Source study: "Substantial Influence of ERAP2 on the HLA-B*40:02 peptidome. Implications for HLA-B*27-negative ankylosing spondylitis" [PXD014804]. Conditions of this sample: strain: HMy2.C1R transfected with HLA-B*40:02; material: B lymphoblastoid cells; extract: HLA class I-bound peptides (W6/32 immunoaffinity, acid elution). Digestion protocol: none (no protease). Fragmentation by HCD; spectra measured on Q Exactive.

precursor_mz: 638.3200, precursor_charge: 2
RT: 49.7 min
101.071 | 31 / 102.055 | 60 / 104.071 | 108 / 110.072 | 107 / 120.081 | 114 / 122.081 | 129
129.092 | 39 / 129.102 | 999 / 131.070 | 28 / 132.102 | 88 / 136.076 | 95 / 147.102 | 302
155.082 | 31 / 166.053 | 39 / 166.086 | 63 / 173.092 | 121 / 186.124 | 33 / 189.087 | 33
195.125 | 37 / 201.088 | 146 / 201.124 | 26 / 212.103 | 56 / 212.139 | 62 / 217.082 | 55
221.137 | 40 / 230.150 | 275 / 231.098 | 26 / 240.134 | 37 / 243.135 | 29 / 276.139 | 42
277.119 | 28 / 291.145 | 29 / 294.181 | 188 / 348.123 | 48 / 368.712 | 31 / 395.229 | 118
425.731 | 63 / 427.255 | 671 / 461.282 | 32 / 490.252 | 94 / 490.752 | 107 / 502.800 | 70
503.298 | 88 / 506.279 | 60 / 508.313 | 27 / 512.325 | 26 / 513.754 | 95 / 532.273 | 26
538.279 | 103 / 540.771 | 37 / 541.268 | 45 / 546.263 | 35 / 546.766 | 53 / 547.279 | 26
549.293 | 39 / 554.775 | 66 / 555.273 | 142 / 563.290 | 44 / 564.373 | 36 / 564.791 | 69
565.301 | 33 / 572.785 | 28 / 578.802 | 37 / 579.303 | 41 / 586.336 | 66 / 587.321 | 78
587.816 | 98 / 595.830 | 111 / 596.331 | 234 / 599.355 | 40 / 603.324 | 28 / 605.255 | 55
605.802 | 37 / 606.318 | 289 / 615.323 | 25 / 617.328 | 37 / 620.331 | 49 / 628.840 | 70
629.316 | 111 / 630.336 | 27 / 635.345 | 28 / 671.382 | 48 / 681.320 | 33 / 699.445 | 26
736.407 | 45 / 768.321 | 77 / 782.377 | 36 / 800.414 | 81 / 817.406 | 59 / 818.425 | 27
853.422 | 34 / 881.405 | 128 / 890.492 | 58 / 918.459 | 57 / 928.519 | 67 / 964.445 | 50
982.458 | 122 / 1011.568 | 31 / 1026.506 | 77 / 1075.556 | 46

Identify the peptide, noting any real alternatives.
AEM(+15.99)KEYITKF [0.99]

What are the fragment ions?
p-CH4SO++ 606.318; y2+ 294.181; b2+ 201.088; b7+ 881.405; b8+ 982.458; a2+ 173.092; y3+ 395.229; imm F 120.081; p-H2O++ 629.316; y8++ 538.279; imm Y 136.076; y6+ 800.414; b6+ 768.321; y7+ 928.519; y1+ 166.086; y8-CH4SO++ 506.279; imm E 102.055; b7-CH4SO+ 817.406; b8-CH4SO+ 918.459; b5+ 605.255; b9-H2O++ 546.766; b8-H2O+ 964.445; b3+ 348.123; y5+ 671.382; y8+ 1075.556; y4+ 508.313

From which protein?
Kinetochore-associated protein DSN1 homolog (DSN1, Q9H410), residues 209 to 218.

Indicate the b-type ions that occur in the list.
b2, b3, b5, b6, b7 and b8.

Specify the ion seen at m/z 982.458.
You are looking at b8+ at m/z 982.458, which corresponds to the first 8 residues (AEMKEYIT), charge 1+.